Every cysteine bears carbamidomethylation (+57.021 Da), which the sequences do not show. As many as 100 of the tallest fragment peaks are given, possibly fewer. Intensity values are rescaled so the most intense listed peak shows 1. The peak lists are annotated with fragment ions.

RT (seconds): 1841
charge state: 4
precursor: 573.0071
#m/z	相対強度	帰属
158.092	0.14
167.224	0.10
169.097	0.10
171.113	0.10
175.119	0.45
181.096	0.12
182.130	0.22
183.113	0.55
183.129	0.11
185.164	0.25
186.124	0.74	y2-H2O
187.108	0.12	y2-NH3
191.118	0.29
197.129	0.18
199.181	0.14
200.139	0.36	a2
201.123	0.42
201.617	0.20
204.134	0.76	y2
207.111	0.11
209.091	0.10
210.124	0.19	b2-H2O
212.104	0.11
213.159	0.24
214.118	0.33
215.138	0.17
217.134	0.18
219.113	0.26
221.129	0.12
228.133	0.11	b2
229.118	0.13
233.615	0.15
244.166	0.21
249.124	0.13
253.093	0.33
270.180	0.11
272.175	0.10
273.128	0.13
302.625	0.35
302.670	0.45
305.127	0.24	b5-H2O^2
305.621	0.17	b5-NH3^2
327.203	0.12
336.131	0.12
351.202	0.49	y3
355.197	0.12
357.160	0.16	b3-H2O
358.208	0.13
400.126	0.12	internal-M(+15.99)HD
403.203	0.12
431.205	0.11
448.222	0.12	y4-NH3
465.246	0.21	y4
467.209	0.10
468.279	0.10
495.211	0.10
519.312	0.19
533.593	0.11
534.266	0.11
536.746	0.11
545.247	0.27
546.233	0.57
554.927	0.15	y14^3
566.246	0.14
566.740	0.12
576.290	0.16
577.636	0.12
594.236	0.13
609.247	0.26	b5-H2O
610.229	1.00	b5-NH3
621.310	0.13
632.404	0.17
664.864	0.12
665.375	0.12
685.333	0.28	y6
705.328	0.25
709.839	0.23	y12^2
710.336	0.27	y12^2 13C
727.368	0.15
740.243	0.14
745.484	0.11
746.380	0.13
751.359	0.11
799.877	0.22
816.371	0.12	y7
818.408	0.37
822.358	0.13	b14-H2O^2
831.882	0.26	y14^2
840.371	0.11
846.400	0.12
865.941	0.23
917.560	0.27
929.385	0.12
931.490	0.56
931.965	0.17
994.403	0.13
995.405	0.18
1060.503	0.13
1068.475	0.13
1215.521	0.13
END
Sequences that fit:
1. QVM(+15.99)HDPM(+15.99)AMRPFMGYNFGK	0.95
Elemental formula: C100H149N27O27S4 | Mass error: -0.3 ppm | Cleavages seen: 8 of 18 | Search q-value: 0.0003 | Measured neutral mass: 2287.999 Da

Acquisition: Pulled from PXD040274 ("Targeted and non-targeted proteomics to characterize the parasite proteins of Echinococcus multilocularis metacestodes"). The sample was obtained from Echinococcus multilocularis. Sample details: material: metacestode vesicle tissue; method: nanoLC C18, Q Exactive, data-dependent label-free. The peptides result from digestion with trypsin. Fragmentation method: HCD.